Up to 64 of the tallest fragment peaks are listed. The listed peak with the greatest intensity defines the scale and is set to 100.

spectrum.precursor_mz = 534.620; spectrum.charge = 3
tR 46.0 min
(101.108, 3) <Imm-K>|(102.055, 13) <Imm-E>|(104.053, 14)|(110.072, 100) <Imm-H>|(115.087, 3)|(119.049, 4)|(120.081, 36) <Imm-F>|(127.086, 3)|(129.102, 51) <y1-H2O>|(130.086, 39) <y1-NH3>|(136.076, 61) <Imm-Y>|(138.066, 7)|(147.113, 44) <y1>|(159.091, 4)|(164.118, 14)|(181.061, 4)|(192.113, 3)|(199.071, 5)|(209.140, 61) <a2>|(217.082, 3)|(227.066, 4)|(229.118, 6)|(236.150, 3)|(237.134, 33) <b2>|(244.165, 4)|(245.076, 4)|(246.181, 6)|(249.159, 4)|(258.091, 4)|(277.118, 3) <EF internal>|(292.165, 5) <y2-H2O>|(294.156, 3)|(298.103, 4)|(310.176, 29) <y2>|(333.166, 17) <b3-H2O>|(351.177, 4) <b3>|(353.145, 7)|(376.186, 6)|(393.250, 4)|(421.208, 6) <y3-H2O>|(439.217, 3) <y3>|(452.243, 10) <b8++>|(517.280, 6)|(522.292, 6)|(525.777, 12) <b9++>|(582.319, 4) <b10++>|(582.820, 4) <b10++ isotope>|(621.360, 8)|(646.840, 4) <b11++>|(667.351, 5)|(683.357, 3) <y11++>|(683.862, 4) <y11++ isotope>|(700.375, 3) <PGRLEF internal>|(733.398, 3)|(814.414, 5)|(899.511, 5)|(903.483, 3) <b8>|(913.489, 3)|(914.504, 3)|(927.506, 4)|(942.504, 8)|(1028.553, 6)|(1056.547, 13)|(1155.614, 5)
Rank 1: HVNPGRLEFIEYK [99%]
Formula: C74H112N20O20
Monoisotopic mass: 1600.8362 Da
Intensity explained: 73%
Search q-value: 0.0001
Organism: Mus musculus
Measured neutral mass: 1600.838 Da

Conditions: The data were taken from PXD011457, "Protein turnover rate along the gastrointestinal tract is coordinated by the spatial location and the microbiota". Sample origin: Mus musculus. The study measures protein turnover and expression of intestinal epithelial cell proteins in mice by in vivo stable isotope labelling over time. Five intestinal segments are compared, and germ-free mice are compared with conventionally raised mice. Conditions of this sample: fraction: SAX fraction pH 3. The peptides result from digestion with trypsin. Frag. method: HCD.